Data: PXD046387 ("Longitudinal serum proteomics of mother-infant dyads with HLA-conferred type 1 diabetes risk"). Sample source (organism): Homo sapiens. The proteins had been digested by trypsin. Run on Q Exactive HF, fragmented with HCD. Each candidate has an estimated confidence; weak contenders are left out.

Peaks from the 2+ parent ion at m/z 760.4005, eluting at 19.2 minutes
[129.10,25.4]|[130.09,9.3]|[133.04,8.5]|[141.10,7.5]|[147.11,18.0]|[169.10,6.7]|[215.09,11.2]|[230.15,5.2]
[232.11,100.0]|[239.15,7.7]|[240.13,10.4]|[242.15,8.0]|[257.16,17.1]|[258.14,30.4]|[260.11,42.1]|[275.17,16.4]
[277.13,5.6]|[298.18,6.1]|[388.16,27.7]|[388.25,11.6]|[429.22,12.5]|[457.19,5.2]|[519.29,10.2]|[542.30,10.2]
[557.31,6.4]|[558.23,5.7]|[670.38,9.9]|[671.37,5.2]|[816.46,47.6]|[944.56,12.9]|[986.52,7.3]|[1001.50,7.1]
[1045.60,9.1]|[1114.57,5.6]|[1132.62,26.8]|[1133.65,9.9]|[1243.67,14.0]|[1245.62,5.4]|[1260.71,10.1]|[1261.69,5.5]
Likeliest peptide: C[Carbamidomethyl]VQSTKPSLMIQK
Confidence: 0.99
Alternative assignments: none found
PTMs: carbamidomethylation on C1
Elemental formula: C64H114N18O20S2
Error: -2.2 ppm
Share of listed intensity explained: 80%
Cleavages seen: 9 of 12
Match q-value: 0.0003
Observed mass: 1518.786 Da
Residues whose order the peaks leave open: C1-V2, P7-L9
Peak identities: 147.11 is y(1), 275.17 is y(2), 388.25 is y(3), 519.29 is y(4), 816.46 is y(7), 944.56 is y(8), 1045.60 is y(9), 1260.71 is y(11), 260.11 is b(2), 388.16 is b(3), 1001.50 is b(9), 1245.62 is b(11), 129.10 is y(1)-H2O, 130.09 is y(1)-NH3, 257.16 is y(2)-H2O, 258.14 is y(2)-NH3, 1243.67 is y(11)-NH3, 671.37 is y(12)-H2O 2+, 457.19 is b(4)-H2O, 558.23 is b(5)-H2O, 133.04 is a(1), 232.11 is a(2), 230.15 is int(TK), 242.15 is int(IQ), 298.18 is int(PSL), 429.22 is int(PSLM), 542.30 is int(PSLMI)